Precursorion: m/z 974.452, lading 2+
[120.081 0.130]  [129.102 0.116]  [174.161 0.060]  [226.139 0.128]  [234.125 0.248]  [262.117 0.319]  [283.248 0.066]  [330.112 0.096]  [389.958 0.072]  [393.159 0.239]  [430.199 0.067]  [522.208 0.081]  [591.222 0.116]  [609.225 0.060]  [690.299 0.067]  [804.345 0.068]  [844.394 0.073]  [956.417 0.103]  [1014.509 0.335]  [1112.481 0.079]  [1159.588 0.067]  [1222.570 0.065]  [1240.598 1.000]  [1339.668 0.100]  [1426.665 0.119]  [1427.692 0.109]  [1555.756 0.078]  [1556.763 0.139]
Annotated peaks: [(1014.509, "y8"), (1240.598, "y10 +PE"), (1339.668, "y11 +V"), (1555.756, "y13 +ES"), (262.117, "b2 +NF"), (393.159, "b3 +M"), (522.208, "b4 +E"), (609.225, "b5 +S"), (129.102, "y1-H2O"), (1222.570, "y10-H2O"), (591.222, "b5-H2O"), (690.299, "b6-H2O"), (234.125, "a2"), (120.081, "immonium F"), (1556.763, "y13 iso1")]
Match: NFMESVPEPRPSEWDK (0.90)
Share of listed intensity explained: 74% | Bond coverage: 6 of 15 | Observed mass: 1946.889 Da

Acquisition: The analysed material came from Homo sapiens. Dialyzers rinsed with saline, adsorbed proteins eluted with chaotropic buffer; SP3 digestion with trypsin/LysC, peptide desalting; nanoLC C18 reversed phase, label-free DDA on Orbitrap Fusion Lumos or Orbitrap Exploris 480 with FAIMS (-40/-60 V), technical duplicates. Experimental condition: material: hemodialysis membrane eluate; clinical group: end stage renal disease; treatment: hemodialysis; extract: chaotropic buffer elution; time: day 5; method: Orbitrap Exploris 480 with FAIMS. The digesting enzyme was trypsin. These are HCD spectra.